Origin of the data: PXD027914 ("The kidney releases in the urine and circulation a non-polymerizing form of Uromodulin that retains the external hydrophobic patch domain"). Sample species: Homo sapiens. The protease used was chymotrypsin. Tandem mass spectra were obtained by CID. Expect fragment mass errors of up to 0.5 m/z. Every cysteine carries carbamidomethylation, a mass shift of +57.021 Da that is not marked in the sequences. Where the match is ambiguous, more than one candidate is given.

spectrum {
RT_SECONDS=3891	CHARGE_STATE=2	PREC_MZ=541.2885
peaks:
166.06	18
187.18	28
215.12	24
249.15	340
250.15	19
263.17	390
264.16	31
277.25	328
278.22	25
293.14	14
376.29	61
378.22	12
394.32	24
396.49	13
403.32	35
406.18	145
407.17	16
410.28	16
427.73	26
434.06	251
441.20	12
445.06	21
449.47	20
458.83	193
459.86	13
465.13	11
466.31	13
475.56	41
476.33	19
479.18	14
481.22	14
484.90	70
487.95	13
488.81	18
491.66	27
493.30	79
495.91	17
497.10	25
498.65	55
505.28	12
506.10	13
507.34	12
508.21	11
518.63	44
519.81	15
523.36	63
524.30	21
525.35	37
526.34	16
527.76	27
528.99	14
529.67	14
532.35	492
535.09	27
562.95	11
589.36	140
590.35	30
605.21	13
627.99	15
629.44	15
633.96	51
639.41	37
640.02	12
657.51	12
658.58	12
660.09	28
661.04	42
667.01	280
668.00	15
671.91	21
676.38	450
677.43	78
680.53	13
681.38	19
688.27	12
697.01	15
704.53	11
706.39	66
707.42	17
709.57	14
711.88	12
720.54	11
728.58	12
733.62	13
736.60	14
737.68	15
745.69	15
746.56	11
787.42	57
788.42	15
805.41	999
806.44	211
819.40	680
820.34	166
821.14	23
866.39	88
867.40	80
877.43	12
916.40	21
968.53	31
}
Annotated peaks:
mz,ion
263.17,y2
376.29,y3
589.36,y5
676.38,y6
805.41,y7
403.32,y7^2
968.53,y8
484.90,y8^2
277.25,b2
406.18,b3
493.30,b4
706.39,b6
819.40,b7
916.40,b8
458.83,b8^2
787.42,y7-H2O
249.15,a2
407.17,b3 isotope
590.35,y5 isotope
677.43,y6 isotope
707.42,b6 isotope
806.44,y7 isotope
820.34,b7 isotope
Hits:
1) LYESGRIPF, 99%
Chemical formula: C51H76N12O14; Precursor mass error: +1.9 ppm; Cleavages seen: 7 of 8; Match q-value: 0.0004; Residues whose order the peaks leave open: G5-R6